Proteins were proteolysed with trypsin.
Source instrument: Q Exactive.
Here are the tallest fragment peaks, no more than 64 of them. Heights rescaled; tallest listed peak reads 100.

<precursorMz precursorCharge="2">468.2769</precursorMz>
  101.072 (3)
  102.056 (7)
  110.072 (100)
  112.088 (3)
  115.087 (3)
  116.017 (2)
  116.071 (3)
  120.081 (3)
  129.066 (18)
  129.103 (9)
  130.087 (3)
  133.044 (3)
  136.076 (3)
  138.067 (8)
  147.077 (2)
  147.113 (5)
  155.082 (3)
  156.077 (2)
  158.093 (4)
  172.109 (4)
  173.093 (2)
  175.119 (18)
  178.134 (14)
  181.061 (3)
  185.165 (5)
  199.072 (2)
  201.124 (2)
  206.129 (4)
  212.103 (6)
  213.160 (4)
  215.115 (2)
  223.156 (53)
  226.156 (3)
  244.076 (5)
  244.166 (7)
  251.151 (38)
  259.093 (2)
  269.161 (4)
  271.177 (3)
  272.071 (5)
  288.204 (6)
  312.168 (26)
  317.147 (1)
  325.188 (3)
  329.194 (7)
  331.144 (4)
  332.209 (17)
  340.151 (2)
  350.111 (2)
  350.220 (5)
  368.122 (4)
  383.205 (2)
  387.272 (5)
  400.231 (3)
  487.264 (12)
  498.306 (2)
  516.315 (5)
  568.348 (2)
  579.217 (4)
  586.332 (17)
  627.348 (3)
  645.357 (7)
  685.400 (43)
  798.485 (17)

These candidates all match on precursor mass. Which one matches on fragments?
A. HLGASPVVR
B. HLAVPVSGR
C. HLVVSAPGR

C: HLVVSAPGR. Ion matches (b and y): 4 for A, 4 for B and 9 for C.

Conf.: confident
Labelled peaks:
* 175.119 = y1
* 329.194 = y3
* 400.231 = y4
* 487.264 = y5
* 586.332 = y6
* 685.400 = y7
* 798.485 = y8
* 251.151 = b2
* 350.220 = b3
* 158.093 = y1-NH3
* 215.115 = y2-NH3
* 312.168 = y3-NH3
* 383.205 = y4-NH3
* 332.209 = b3-H2O
* 223.156 = a2
* 155.082 = internal PG
* 185.165 = internal LV-CO
* 213.160 = internal LV
* 110.072 = Imm-H
* 112.088 = Imm-R-NH3